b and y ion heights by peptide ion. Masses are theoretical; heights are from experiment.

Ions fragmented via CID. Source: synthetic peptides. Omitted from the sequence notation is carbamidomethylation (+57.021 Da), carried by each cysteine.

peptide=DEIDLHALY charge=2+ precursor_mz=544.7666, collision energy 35
182.081	270	y1
245.077	220	b2
295.165	20	y2
358.161	70	b3
366.202	20	y3
397.688	20	b7++
422.732	60	y7++
454.230	130	b8++
473.188	30	b4
503.261	60	y4
586.272	30	b5
616.345	60	y5
723.331	40	b6
731.372	300	y6
794.368	110	b7
844.456	340	y7
907.452	999	b8

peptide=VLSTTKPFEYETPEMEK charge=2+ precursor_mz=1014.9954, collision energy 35
407.196	40	y3
502.287	40	b5
536.238	10	y4
630.382	40	b6
633.291	180	y5
734.339	120	y6
764.355	50	y12++
814.879	30	y13++
863.382	40	y7
865.403	50	y14++
877.421	10	b15++
908.919	180	y15++
941.943	20	b16++
965.461	20	y16++
1003.546	30	b9
1026.445	80	y8
1155.487	40	y9
1166.609	20	b10
1295.652	80	b11
1302.556	30	y10
1396.699	120	b12
1399.609	999	y11
1527.704	70	y12
1622.795	30	b14
1628.751	30	y13
1729.799	10	y14
1753.835	20	b15
1816.831	20	y15
1882.878	20	b16

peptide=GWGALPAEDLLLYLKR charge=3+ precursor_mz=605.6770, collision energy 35
244.108	80	b2
301.130	20	b3
372.167	30	b4
485.251	50	b5
665.890	150	y11++
722.432	160	y12++
757.951	70	y13++
786.461	999	y14++

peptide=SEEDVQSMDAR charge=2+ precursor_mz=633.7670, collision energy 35
217.082	186	b2
246.156	209	y2
290.131	93	y5++
346.124	116	b3
354.161	23	y6++
361.183	325	y3
403.695	23	y7++
461.151	186	b4
492.223	349	y4
525.730	256	y9++
560.220	558	b5
579.255	859	y5
590.251	186	y10++
688.278	302	b6
707.314	999	y6
775.310	139	b7
806.383	209	y7
906.351	139	b8
921.409	302	y8
1021.378	116	b9
1050.452	395	y9
1092.415	116	b10

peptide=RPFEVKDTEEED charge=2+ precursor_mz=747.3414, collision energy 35
254.161	170	b2
392.130	30	y3
401.230	60	b3
436.735	20	b7++
487.259	40	b8++
521.173	50	y4
530.272	450	b4
547.230	20	y9++
551.780	110	b9++
616.301	410	b10++
622.220	100	y5
629.341	829	b5
669.291	140	y11++
680.823	999	b11++
737.247	160	y6
757.436	360	b6
865.342	220	y7
872.462	519	b7
964.411	240	y8
973.510	130	b8
1093.453	50	y9
1102.553	370	b9
1231.595	100	b10
1240.522	170	y10
1337.574	100	y11

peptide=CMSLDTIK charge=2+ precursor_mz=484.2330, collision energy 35
147.113	20	y1
260.197	20	y2
292.078	200	b2
338.697	20	y6++
361.245	110	y3
379.110	70	b3
476.271	120	y4
589.356	130	y5
607.221	40	b5
676.388	999	y6
708.269	20	b6
807.428	40	y7
821.353	30	b7

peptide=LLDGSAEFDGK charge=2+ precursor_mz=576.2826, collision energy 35
204.134	30	y2
227.175	180	b2
319.161	30	y3
342.202	80	b3
399.224	20	b4
463.199	30	y9++
466.230	70	y4
486.256	30	b5
519.741	40	y10++
557.293	30	b6
595.272	70	y5
666.309	130	y6
686.336	30	b7
753.341	60	y7
810.363	190	y8
833.404	20	b8
925.390	999	y9
948.431	70	b9
1038.474	40	y10

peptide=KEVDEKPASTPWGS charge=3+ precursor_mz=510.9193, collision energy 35
163.071	30	y2
357.213	20	b3
365.193	50	b6++
446.203	60	y4
449.237	50	b8++
472.240	130	b4
492.753	210	b9++
530.259	20	y10++
543.277	110	b10++
547.251	50	y5
591.804	50	b11++
601.283	70	b5
634.283	10	y6
684.843	999	b12++
701.828	20	y13++
713.354	649	b13++
729.378	50	b6
802.373	30	y8

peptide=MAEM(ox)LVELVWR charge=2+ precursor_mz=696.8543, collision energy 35
203.085	20	b2
332.127	80	b3
361.198	999	y2
457.777	30	y7++
460.267	529	y3
479.163	110	b4
531.294	30	y8++
573.351	440	y4
592.247	390	b5
595.816	290	y9++
631.334	70	y10++
702.393	450	y5
801.462	669	y6
820.358	250	b7
914.546	300	y7
933.442	350	b8
1032.510	729	b9
1061.581	160	y8
1190.624	60	y9
1218.590	160	b10
1261.661	50	y10

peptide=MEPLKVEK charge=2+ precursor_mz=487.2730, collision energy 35
261.090	260	b2
357.231	390	y6++
375.224	20	y3
421.753	20	y7++
503.319	20	y4
616.403	20	y5
713.456	999	y6
827.433	30	b7
842.498	30	y7

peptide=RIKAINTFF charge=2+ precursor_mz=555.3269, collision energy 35
166.086	79	y1
270.192	131	b2
313.155	342	y2
348.729	79	b6++
398.287	289	b3
399.253	237	b7++
414.202	79	y3
469.325	210	b4
472.787	999	b8++
528.245	131	y4
582.409	342	b5
641.329	53	y5
696.452	394	b6
797.499	289	b7
840.461	26	y7
944.568	105	b8
953.545	26	y8

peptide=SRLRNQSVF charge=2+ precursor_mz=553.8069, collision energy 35
166.086	50	y1
244.140	30	b2
257.166	10	b4++
265.155	30	y2
314.188	50	b5++
352.187	20	y3
357.224	10	b3
378.217	80	b6++
421.733	210	b7++
432.240	20	y7++
471.267	280	b8++
480.245	999	y4
510.291	30	y8++
513.326	70	b4
627.369	20	b5
750.389	30	y6
863.473	120	y7
941.528	30	b8

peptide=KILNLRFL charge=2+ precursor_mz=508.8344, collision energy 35
242.186	60	b2
279.170	40	y2
355.270	50	b3
369.753	60	b6++
435.271	150	y3
443.287	100	b7++
444.787	40	y7++
469.313	20	b4
548.355	100	y4
582.397	20	b5
662.398	310	y5
738.498	30	b6
775.482	999	y6
888.567	539	y7